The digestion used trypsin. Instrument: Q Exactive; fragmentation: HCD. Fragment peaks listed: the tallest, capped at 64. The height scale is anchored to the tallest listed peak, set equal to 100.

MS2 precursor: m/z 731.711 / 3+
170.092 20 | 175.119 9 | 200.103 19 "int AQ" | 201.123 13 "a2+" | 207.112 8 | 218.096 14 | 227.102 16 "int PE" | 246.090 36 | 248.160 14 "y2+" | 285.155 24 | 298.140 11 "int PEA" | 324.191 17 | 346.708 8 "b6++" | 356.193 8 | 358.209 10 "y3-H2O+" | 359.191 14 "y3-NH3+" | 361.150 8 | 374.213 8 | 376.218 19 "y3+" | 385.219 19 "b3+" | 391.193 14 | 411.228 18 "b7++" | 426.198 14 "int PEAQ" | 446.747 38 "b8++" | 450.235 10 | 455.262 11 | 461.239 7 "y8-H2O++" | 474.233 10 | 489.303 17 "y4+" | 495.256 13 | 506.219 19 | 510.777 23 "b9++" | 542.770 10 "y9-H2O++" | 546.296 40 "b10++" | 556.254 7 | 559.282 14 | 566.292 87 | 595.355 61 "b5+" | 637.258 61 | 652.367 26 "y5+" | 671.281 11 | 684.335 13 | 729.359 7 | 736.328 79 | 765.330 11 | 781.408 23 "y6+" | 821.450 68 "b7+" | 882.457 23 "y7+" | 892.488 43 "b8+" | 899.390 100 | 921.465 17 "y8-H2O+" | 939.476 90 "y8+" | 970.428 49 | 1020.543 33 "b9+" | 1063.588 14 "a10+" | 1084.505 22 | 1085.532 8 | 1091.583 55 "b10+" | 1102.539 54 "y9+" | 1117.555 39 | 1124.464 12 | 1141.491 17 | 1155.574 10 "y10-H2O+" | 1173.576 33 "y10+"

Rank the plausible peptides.
DLRPLPEAQAYGTEYIQTK
Confidence: 0.99

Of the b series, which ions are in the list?
b3, b5, b6, b7, b8, b9 and b10.

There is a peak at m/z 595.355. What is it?
The signal at m/z 595.355 is annotated b5+: the first 5 residues (DLRPL), charge 1+.